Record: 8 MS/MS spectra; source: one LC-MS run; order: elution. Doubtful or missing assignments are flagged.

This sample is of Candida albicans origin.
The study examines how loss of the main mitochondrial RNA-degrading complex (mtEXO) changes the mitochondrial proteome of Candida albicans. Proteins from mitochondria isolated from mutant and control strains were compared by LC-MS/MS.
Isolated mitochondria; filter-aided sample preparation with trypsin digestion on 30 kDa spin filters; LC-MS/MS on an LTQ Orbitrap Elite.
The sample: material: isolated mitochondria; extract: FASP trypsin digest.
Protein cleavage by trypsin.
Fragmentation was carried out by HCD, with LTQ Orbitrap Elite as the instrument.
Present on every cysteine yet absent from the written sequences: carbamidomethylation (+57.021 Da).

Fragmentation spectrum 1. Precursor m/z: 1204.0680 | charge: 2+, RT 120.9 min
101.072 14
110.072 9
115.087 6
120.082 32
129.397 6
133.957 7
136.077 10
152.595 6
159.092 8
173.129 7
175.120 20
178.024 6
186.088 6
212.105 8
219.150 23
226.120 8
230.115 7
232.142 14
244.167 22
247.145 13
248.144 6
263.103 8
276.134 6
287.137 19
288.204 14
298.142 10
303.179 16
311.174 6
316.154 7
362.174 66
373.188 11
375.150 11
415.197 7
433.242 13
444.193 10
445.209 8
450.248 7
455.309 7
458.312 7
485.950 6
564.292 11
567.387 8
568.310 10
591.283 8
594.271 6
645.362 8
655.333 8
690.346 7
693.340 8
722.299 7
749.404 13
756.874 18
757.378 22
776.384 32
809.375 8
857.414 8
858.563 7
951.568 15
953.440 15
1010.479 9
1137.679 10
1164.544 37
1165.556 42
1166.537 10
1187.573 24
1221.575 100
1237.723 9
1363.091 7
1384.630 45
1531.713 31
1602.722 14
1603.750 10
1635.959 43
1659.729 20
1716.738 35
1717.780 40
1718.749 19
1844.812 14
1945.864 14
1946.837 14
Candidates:
1) VFDVTQGGAFYGPGGPYENFAGR via the M+1 peak	very high
Fragment annotation: 101.072 is imm(Q) | 120.082 is imm(F) | 136.077 is imm(Y) | 175.120 is y1 | 186.088 is internal QG | 212.105 is internal GPG | 219.150 is a2 | 230.115 is internal TQ | 232.142 is y2 | 247.145 is b2 | 263.103 is internal FD | 276.134 is internal GAF | 287.137 is internal TQG | 298.142 is internal DVT-18 | 303.179 is y3 | 316.154 is internal DVT | 362.174 is b3 | 450.248 is y4 | 564.292 is y5 | 690.346 is b6 | 693.340 is y6 | 857.414 is b9-18 | 953.440 is y8 | 1010.479 is y9 | 1164.544 is y11 | 1165.556 is y11 M+1 | 1221.575 is y12 | 1384.630 is y13 | 1531.713 is y14 | 1602.722 is y15 | 1659.729 is y16 | 1844.812 is y18 | 1945.864 is y19

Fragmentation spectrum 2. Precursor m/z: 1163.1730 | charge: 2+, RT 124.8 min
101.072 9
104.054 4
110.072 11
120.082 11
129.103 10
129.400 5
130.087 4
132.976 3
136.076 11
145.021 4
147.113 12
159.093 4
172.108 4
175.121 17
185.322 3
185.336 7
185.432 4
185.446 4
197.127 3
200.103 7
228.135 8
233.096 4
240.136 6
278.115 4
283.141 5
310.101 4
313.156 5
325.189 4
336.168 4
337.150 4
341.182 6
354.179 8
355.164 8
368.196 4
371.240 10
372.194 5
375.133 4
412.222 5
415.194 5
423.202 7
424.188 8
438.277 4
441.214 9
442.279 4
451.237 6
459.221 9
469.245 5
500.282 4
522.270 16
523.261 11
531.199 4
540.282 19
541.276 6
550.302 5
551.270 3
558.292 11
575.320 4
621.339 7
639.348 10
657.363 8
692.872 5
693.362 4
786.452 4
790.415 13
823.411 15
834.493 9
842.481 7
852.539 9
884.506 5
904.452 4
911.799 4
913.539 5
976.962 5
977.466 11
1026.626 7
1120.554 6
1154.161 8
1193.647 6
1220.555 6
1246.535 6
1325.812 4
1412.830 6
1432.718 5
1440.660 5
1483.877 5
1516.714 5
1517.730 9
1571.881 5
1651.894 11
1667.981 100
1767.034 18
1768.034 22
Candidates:
1) QATASVVPSASSLVITALKEPVR via the M+1 peak	very high
Fragment annotation: 101.072 is a1 | 172.108 is a2 | 175.121 is y1 | 197.127 is internal VP | 200.103 is b2 | 283.141 is b3-18 | 354.179 is b4-18 | 355.164 is b4-17 | 371.240 is y3 | 372.194 is b4 | 441.214 is b5-18 | 459.221 is b5 | 500.282 is y4 | 540.282 is b6-18 | 558.292 is b6 | 639.348 is b7-18 | 657.363 is b7 | 834.493 is y16^2 | 913.539 is y8 | 1026.626 is y9 | 1154.161 is precursor-17^2 | 1325.812 is y12 | 1412.830 is y13 | 1483.877 is y14 | 1667.981 is y16 | 1767.034 is y17 | 1768.034 is y17 M+1

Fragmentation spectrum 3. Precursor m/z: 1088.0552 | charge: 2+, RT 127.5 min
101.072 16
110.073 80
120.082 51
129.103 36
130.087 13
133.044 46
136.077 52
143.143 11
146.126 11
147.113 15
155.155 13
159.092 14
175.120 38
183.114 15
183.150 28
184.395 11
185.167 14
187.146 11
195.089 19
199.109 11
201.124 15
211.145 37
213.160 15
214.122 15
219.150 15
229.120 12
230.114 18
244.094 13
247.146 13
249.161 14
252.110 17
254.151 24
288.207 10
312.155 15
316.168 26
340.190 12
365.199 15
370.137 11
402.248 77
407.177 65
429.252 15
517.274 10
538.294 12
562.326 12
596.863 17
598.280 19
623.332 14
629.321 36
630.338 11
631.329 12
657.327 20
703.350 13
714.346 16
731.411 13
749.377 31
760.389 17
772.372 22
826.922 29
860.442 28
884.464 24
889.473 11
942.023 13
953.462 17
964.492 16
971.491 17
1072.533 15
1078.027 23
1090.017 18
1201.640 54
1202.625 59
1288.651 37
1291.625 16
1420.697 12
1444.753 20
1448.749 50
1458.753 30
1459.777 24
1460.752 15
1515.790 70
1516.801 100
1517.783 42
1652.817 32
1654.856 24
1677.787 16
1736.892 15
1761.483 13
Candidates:
1) VFCLHGGLSPMIETIDQVR via the M+3 peak	very high
Fragment annotation: 101.072 is imm(Q) | 110.073 is imm(H) | 120.082 is imm(F) | 133.044 is imm(C(cam)) | 175.120 is y1 | 219.150 is a2 | 247.146 is b2 | 252.110 is internal HGG | 402.248 is y3 | 407.177 is b3 | 517.274 is y4 | 657.327 is b5 | 714.346 is b6 | 731.411 is y6 | 749.377 is y14-18^2 | 826.922 is y15^2 | 860.442 is y7 | 884.464 is b8 | 953.462 is b9-18 | 971.491 is b9 | 1078.027 is precursor-17^2 | 1201.640 is y10 | 1288.651 is y11 | 1458.753 is y13 | 1515.790 is y14 | 1516.801 is y14 M+1 | 1652.817 is y15

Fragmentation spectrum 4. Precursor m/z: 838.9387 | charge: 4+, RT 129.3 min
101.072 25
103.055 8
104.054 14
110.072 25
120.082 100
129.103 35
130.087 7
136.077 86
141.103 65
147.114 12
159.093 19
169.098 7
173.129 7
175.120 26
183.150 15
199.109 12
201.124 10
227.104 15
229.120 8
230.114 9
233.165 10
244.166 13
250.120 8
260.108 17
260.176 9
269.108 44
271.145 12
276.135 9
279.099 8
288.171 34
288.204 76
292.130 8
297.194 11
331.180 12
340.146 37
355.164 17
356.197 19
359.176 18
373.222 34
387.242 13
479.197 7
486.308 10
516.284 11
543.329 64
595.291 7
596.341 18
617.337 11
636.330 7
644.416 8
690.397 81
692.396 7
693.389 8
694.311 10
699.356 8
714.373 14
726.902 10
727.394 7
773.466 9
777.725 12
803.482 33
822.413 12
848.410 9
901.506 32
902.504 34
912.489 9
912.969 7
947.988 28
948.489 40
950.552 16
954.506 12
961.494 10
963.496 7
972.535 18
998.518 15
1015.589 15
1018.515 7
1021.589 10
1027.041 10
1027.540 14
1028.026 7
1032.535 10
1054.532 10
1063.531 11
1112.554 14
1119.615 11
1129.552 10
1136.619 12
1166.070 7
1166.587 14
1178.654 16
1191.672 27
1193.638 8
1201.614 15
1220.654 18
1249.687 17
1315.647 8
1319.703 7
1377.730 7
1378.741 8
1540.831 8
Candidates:
1) MHAPAKPDIPIATHETLTQYDAFLFGIPTR via the M+1 peak	very high
Fragment annotation: 101.072 is imm(Q) | 104.054 is imm(M) | 110.072 is imm(H) | 120.082 is imm(F) | 136.077 is imm(Y) | 141.103 is internal AP-28 | 169.098 is internal AP | 175.120 is y1 | 199.109 is internal PT | 201.124 is internal DI-28 | 229.120 is internal DI | 230.114 is internal TQ | 269.108 is b2 | 279.099 is internal YD | 292.130 is internal QY | 297.194 is internal PAK | 340.146 is b3 | 356.197 is y3-17 | 373.222 is y3 | 486.308 is y4 | 543.329 is y5 | 636.330 is b6 | 690.397 is y6 | 714.373 is y12^2 | 777.725 is b21^3 | 803.482 is y7 | 848.410 is b8 | 912.489 is b17^2 | 950.552 is y8 | 961.494 is b9 | 1018.515 is b19-17^2 | 1021.589 is y9 | 1027.041 is b19^2 | 1027.540 is b19^2 M+1 | 1136.619 is y10 | 1201.614 is b22^2

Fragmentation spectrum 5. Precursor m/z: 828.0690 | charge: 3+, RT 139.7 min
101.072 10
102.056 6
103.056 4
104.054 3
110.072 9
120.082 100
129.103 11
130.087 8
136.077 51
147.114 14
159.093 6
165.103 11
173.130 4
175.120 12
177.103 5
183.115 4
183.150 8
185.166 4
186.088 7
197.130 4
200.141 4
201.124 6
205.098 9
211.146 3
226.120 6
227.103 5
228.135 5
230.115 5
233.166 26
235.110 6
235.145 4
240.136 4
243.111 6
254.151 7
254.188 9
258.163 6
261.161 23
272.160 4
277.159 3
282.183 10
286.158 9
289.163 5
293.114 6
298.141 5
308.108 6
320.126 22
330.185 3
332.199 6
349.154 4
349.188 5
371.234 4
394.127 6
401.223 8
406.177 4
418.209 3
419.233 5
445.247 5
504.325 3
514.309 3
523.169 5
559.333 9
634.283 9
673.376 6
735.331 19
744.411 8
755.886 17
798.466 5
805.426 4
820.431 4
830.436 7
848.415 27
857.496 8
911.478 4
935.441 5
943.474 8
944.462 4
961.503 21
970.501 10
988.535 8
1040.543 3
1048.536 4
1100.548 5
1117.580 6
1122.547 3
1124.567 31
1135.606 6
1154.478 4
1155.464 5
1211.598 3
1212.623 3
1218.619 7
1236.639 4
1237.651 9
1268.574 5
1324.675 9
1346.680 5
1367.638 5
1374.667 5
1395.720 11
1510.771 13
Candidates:
1) FGDFGGQYVPEALHTCLAELEK via the M+1 peak	moderate
Fragment annotation: 101.072 is imm(Q) | 102.056 is imm(E) | 110.072 is imm(H) | 120.082 is imm(F) | 129.103 is y1-18 | 130.087 is y1-17 | 136.077 is imm(Y) | 147.114 is y1 | 177.103 is a2 | 205.098 is b2 | 243.111 is internal GGQ | 286.158 is y5-18^2 | 298.141 is internal PEA | 320.126 is b3 | 349.154 is internal GQY | 371.234 is y3-18 | 406.177 is internal GGQY | 755.886 is y13^2 | 805.426 is y14^2 | 1100.548 is y9 | 1268.574 is b12 | 1510.771 is y13

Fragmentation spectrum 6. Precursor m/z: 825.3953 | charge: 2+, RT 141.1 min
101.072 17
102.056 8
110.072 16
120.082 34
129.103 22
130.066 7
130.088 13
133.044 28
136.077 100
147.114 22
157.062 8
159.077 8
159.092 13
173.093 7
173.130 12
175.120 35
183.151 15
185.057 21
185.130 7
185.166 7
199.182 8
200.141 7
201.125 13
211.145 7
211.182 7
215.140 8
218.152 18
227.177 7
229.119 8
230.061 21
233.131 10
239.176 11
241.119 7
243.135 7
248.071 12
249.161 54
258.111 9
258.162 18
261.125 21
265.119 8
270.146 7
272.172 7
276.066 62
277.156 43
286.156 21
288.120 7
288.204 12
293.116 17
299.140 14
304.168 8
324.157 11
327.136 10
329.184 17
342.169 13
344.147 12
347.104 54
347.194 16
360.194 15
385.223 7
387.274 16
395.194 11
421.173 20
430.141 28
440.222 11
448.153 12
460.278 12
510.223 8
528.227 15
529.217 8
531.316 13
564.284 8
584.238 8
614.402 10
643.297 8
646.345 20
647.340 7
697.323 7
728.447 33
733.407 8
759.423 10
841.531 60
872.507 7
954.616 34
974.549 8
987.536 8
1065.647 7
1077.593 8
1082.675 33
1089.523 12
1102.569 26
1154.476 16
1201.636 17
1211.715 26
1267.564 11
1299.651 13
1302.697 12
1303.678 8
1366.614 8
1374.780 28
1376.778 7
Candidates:
1) CDATVDDLIDAIEAK via the M+1 peak	very high
Fragment annotation: 102.056 is imm(E) | 129.103 is y1-18 | 130.088 is y1-17 | 133.044 is a1 | 147.114 is y1 | 200.141 is y2-18 | 201.125 is y2-17 | 218.152 is y2 | 248.071 is a2 | 276.066 is b2 | 288.120 is internal DAT | 329.184 is y3-18 | 344.147 is internal DDL | 347.104 is b3 | 347.194 is y3 | 430.141 is b4-18 | 448.153 is b4 | 460.278 is y4 | 531.316 is y5 | 646.345 is y6 | 759.423 is y7 | 872.507 is y8 | 987.536 is y9 | 1102.569 is y10 | 1201.636 is y11 | 1302.697 is y12

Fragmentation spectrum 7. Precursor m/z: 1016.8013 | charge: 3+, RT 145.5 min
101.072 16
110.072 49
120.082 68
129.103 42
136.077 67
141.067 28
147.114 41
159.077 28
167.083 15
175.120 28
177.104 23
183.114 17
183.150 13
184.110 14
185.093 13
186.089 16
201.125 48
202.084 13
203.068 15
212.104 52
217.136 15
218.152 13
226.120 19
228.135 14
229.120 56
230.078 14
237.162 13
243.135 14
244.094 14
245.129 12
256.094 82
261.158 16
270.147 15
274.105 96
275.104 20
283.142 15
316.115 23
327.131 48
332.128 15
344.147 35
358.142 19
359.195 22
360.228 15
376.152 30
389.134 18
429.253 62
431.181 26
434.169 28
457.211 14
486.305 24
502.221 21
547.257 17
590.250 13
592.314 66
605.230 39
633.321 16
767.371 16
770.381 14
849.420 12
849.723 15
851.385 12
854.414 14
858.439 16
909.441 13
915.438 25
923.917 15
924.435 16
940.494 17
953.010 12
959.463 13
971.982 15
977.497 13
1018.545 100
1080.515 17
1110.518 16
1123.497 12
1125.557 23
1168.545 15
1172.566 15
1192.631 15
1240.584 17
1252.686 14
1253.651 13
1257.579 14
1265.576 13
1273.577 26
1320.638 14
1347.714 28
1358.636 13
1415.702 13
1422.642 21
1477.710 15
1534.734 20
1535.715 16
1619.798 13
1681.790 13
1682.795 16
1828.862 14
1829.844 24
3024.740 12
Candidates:
1) ASDLDPNDYDIFFGSAGHGTLFDYPNAK via the M+1 peak	very high
Fragment annotation: 110.072 is imm(H) | 120.082 is imm(F) | 129.103 is y1-18 | 136.077 is imm(Y) | 141.067 is b2-18 | 147.114 is y1 | 159.077 is b2 | 201.125 is y2-17 | 218.152 is y2 | 256.094 is b3-18 | 274.105 is b3 | 283.142 is internal PNA | 327.131 is internal DPN | 344.147 is internal DLD | 376.152 is internal DYP | 429.253 is y4 | 431.181 is internal SDLD | 502.221 is b5 | 592.314 is y5 | 854.414 is y7 | 1110.518 is y20^2 | 1125.557 is y10 | 1273.577 is y23^2 | 1477.710 is y14 | 1534.734 is y15 | 1681.790 is y16 | 1682.795 is y16 M+1 | 1828.862 is y17

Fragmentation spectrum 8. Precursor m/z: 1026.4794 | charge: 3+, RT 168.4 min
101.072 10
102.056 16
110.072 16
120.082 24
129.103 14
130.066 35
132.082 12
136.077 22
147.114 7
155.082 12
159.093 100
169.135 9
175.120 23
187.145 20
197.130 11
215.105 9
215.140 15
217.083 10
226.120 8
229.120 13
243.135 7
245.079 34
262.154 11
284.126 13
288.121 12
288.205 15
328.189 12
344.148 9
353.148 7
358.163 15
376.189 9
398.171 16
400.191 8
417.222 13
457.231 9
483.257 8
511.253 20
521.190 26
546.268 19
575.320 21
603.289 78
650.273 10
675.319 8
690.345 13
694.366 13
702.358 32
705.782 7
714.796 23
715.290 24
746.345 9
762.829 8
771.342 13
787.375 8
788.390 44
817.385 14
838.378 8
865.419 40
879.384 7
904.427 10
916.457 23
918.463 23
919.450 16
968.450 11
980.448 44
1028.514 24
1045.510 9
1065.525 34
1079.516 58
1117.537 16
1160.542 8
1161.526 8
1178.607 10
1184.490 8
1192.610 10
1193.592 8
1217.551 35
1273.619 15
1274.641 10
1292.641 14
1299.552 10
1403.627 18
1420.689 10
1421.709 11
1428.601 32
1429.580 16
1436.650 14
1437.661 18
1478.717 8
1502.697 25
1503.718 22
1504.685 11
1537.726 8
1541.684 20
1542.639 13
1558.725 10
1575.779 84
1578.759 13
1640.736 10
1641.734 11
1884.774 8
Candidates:
1) SDTAVHDELDTDELVDEIVDYVGEQNR via the M+1 peak	very high
Fragment annotation: 101.072 is imm(Q) | 102.056 is imm(E) | 110.072 is imm(H) | 136.077 is imm(Y) | 175.120 is y1 | 288.121 is internal DTA | 328.189 is internal LVD | 344.148 is internal VDE | 358.163 is internal DEL | 400.191 is y3-17 | 417.222 is y3 | 457.231 is internal DELV | 546.268 is y4 | 603.289 is y5 | 650.273 is b12^2 | 702.358 is y6 | 705.782 is b13-18^2 | 714.796 is b13^2 | 771.342 is b14^2 | 865.419 is y7 | 968.450 is b9 | 980.448 is y8 | 1079.516 is y9 | 1184.490 is b11 | 1192.610 is y10 | 1299.552 is b12 | 1428.601 is b13 | 1436.650 is y12 | 1437.661 is y25^2 | 1541.684 is b14 | 1640.736 is b15 | 1641.734 is b15 M+1 | 1884.774 is b17